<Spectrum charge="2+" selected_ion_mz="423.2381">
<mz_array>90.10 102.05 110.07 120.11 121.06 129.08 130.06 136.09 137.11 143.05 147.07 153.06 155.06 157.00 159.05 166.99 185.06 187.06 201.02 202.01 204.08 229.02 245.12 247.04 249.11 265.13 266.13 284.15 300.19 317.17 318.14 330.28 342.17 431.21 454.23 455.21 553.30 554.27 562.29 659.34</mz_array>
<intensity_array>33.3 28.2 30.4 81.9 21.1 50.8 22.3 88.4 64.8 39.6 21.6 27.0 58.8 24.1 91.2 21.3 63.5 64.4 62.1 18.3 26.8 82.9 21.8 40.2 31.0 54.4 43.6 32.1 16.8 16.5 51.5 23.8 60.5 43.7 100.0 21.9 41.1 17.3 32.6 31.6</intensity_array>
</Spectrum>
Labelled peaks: 155.06 [y1]; 318.14 [y2]; 431.21 [y3]; 562.29 [y4]; 659.34 [y5]; 330.28 [y5++]; 187.06 [b2]; 284.15 [b3]; 300.19 [y2-H2O]; 159.05 [a2]; 136.09 [Imm-Y]
Best hit: VSPMLYK[+8.0142] - 99%
Modified residues: a heavy SILAC label on K7 | Elemental formula: C33[13C]6H64N6[15N]2O10S | Calculated monoisotopic mass: 844.4608 Da | Intensity explained: 31% | Taxon: Homo sapiens | Neutral mass: 844.462 Da | Order not fixed by the main ion series: V1-S2

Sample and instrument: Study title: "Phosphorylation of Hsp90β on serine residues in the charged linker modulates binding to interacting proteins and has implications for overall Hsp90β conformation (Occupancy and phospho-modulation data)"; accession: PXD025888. Sample species: Homo sapiens. MS instrument: Orbitrap Fusion. Fragment tolerance: 0.5 m/z.